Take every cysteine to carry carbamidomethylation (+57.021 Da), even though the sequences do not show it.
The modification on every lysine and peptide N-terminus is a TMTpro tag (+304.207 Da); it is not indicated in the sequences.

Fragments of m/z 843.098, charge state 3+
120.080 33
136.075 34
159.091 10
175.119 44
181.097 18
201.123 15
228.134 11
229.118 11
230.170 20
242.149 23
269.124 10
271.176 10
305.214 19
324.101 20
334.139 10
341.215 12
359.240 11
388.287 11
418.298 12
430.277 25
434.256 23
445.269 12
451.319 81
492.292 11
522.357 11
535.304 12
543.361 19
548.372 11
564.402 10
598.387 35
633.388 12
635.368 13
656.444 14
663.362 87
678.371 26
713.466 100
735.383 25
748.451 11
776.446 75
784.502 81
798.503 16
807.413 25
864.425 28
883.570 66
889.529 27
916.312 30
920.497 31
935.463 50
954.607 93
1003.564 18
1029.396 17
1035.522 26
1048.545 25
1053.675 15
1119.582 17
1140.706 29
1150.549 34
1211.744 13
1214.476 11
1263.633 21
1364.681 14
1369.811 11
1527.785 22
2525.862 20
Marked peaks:
175.119 → y1 +R
492.292 → y4 +FVA
678.371 → y5 +W
807.413 → y6 +E
920.497 → y7 +I
1035.522 → y8 +D
1150.549 → y9 +D
1263.633 → y10 +L
1364.681 → y11 +T
434.256 → b1 +E
535.304 → b2 +T
663.362 → b3 +Q
776.446 → b4 +I
889.529 → b5 +L
1003.564 → b6 +N
635.368 → a3
748.451 → a4
341.215 → ILN internal
120.080 → Imm-F
159.091 → Imm-W
305.214 → tag ion
Best hit: ETQILNCTLDDIEWFVAR
Estimated confidence: 0.99
Mods: only the fixed ones; Chemical formula: C106[13C]7H176N26[15N]2O35S; Calculated mass: 2526.2749 Da; Matched intensity: 34%; Backbone bonds with an ion: 15 of 17; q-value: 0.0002; Species: Mus musculus; Stretches of unproven order: F15-A17

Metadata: The biological source of the sample is Mus musculus. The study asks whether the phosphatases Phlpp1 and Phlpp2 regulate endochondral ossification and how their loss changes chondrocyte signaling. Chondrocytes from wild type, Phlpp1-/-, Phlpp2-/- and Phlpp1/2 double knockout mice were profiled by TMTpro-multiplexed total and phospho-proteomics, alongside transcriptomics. Conditions of this sample: material: chondrocytes; extract: total protein (unenriched); fraction: 01. Enzymatic digestion was performed using trypsin. Instrument for these spectra: Orbitrap Fusion Lumos.